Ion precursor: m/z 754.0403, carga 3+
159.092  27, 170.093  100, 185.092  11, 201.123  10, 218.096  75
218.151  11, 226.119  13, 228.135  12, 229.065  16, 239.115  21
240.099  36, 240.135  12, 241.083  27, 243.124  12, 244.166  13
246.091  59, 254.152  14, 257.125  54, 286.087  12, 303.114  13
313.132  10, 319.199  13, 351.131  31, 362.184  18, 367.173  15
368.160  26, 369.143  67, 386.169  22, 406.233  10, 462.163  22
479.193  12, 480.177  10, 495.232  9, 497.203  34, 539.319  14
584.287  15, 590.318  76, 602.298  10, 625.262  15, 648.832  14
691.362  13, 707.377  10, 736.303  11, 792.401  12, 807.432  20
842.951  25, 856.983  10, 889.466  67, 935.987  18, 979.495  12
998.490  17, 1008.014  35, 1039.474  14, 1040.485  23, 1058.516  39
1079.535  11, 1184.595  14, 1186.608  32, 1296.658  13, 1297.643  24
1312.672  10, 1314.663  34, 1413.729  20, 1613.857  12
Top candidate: no reliable match

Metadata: Sample organism: Homo sapiens. The sample: strain: HEK293T; material: Myc-BRD4 immunoprecipitate gel band; genotype: overexpression of Myc-BRD4. Peptides were produced with trypsin as the protease. Mass spectrometer: Orbitrap Fusion Lumos. Fragmentation method: HCD.